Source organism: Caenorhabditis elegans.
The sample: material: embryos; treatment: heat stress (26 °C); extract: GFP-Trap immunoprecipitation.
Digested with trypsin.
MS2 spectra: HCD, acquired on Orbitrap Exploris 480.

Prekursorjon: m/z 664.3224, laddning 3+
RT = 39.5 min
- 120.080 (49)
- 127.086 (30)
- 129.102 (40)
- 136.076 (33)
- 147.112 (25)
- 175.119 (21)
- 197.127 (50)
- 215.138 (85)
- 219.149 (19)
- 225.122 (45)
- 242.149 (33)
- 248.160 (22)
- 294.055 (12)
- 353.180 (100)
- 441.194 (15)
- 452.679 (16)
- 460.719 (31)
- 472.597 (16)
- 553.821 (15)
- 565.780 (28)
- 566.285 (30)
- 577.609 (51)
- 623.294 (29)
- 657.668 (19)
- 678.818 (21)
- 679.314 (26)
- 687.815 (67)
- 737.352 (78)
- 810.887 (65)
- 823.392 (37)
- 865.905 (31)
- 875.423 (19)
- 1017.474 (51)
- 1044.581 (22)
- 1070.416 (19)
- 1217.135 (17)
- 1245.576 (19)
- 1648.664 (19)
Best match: ELQFVEDIGHGSC[Propionamide]GTVTK [likely, 65%]
Precursor neutral mass: 1989.945 Da
Explained peaks: b3-H2O = 353.180, a2 = 215.138, y14(2+) = 737.352, y13(2+) = 687.815, y15(2+) = 810.887, y10 = 1017.474, F immonium = 120.080, b2-H2O = 225.122, y1-H2O = 129.102, y8 = 823.392, LQ internal = 242.149, y16-H2O(2+) = 865.905, y11(2+) M+1 = 566.285, y12(2+) = 623.294, y11(2+) = 565.780, y13-H2O(2+) M+1 = 679.314, y1 = 147.112, y2 = 248.160, y13-H2O(2+) = 678.818, y12 = 1245.576